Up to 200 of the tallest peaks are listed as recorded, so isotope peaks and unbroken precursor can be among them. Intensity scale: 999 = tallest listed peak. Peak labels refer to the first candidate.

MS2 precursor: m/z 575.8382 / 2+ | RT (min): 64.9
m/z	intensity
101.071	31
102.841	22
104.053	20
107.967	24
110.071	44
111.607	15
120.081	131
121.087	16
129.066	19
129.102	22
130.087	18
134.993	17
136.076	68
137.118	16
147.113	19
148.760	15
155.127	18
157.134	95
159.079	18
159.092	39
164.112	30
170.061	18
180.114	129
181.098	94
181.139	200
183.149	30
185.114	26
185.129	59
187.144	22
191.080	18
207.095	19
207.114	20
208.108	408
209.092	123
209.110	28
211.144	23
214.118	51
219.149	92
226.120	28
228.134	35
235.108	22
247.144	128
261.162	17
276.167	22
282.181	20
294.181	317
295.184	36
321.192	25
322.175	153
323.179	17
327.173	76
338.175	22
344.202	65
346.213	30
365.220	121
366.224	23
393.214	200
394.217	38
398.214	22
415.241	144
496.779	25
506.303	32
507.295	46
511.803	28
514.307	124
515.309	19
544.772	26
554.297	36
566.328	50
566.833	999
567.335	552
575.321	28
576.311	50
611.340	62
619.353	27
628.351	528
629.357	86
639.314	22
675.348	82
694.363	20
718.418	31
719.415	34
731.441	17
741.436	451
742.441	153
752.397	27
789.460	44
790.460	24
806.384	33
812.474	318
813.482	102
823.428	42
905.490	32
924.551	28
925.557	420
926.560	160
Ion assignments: {"566.83": "parent-H2O²⁺", "567.34": "parent-H2O²⁺ iso1", "628.35": "y5", "741.44": "y6", "925.56": "y8", "208.11": "b2-H2O", "812.47": "y7", "393.21": "b4-NH3", "181.14": "y1", "926.56": "y8 iso1", "742.44": "y6 iso1", "322.18": "b3-NH3", "415.24": "y3", "514.31": "y4", "209.09": "b2-NH3", "813.48": "y7 iso1", "157.13": "internal LA-CO", "629.36": "y5 iso1", "327.17": "y2-NH3", "136.08": "imm(Y)", "344.20": "y2", "185.13": "internal LA", "214.12": "internal NV", "789.46": "b8-H2O", "394.22": "b4-NH3 iso1", "228.13": "internal LN", "719.42": "b7-NH3", "506.30": "b5-NH3", "101.07": "a1", "718.42": "b7-H2O", "183.15": "internal PL-CO", "164.11": "y1-NH3", "209.11": "b2-H2O iso1", "511.80": "y9²⁺", "226.12": "b2", "619.35": "b6-H2O", "321.19": "b3-H2O", "790.46": "b8-H2O iso1", "211.14": "internal PL", "398.21": "y3-NH3", "235.11": "internal AY", "207.11": "internal AY-CO", "282.18": "internal PLA", "515.31": "y4 iso1", "323.18": "b3-NH3 iso1"}
Ranked matches:
  QPLALNVAYR[Label:13C(6)] (prob. 99%)
Modified residues: a heavy SILAC label on R10; Theoretical neutral mass: 1149.6602 Da; Intensity explained: 73%; Cleavages seen: 9 of 9; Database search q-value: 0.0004; Species: Homo sapiens; Neutral mass: 1149.662 Da

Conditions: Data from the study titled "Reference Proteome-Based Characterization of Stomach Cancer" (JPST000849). The sample under study is from Homo sapiens. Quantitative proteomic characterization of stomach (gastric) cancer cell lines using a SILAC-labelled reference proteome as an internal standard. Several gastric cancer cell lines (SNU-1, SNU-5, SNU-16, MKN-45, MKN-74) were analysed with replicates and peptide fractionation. Conditions of this sample: strain: SNU-1; material: cells; health: stomach cancer; fraction: fraction 7. Proteins were proteolysed with trypsin. Instrument used: Q Exactive. Fragmentation used: HCD.